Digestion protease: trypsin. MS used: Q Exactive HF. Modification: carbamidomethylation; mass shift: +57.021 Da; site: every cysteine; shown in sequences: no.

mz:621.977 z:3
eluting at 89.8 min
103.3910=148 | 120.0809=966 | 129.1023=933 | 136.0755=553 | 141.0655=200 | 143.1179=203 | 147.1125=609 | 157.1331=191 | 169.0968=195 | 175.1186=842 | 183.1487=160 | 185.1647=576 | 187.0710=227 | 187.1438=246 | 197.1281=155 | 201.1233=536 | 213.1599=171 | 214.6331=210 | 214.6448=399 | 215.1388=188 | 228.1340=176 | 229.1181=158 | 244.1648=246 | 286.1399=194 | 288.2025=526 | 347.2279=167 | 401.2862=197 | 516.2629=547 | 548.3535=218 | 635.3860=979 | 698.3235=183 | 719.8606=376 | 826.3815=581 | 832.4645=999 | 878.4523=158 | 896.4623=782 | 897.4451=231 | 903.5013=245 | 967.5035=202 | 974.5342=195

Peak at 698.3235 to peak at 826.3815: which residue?
The gap comes to 128.0580. The residue that fits is glutamine (Q), residue mass 128.0586.

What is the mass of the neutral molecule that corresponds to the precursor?
By the relation M = (m/z − 1.00728) × 3, M is 1862.909 Da.

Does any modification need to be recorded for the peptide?
Yes - oxidation on M12.

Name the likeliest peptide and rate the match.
{"ADINHFQAAGGM(ox)SFLIR": "99%"}

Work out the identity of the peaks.
- y1, 175.1186
- y2, 288.2025
- y3, 401.2862
- y4, 548.3535
- y5, 635.3860
- y8, 896.4623
- y9, 967.5035
- b2, 187.0710
- b6, 698.3235
- b7, 826.3815
- y8-CH4SO, 832.4645
- y8-H2O, 878.4523
- y9-CH4SO, 903.5013
- y10-CH4SO, 974.5342
- imm. F, 120.0809

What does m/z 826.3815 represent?
The peak at m/z 826.3815 comes from b7, that is, the first 7 residues (ADINHFQ), charge 1+.

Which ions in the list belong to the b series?
b2, b6 and b7.

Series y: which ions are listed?
y1, y2, y3, y4, y5, y8 and y9.